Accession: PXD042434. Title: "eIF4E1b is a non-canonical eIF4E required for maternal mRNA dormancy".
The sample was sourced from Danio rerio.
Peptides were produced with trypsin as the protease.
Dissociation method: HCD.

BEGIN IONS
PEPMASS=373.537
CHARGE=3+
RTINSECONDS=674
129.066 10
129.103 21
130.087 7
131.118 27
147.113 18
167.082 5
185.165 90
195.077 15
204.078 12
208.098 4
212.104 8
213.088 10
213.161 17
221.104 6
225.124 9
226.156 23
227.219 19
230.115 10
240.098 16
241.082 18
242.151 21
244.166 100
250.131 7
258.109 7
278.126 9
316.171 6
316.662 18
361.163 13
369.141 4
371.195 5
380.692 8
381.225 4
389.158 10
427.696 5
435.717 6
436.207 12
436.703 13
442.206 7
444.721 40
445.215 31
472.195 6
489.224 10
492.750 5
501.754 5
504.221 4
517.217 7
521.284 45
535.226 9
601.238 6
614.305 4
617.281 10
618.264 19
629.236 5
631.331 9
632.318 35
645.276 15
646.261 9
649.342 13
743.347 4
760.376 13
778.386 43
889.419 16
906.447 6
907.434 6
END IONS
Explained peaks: 147.11 -> y1 +K; 244.17 -> y2 +P; 381.23 -> y3 +H; 521.28 -> y5 +GT[Dehydrated]; 649.34 -> y6 +Q; 778.39 -> y7 +E; 906.45 -> y8 +Q; 213.16 -> b2 +VL; 129.10 -> y1-H2O; 130.09 -> y1-NH3; 226.16 -> y2-H2O; 631.33 -> y6-H2O; 632.32 -> y6-NH3; 316.17 -> y6-H2O++; 316.66 -> y6-NH3++; 760.38 -> y7-H2O; 380.69 -> y7-H2O++; 889.42 -> y8-NH3; 444.72 -> y8-H2O++; 445.22 -> y8-NH3++; 501.75 -> y9-NH3++; 185.17 -> a2; 221.10 -> int T[Dehydrated]H; 230.12 -> int QE-CO; 240.10 -> int QE-H2O; 242.15 -> int LQ; 258.11 -> int QE; 278.13 -> int GT[Dehydrated]H; 371.20 -> int LQE
Peptide: VLQEQGT[Dehydrated]HPK (0.85)
Modified residues: dehydration on T7; Chemical formula: C49H79N15O15; Monoisotopic mass: 1117.5880 Da; Bonds covered: 7 of 9; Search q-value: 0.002; Species: Danio rerio; Stretches of unproven order: V1-L2, G6-T7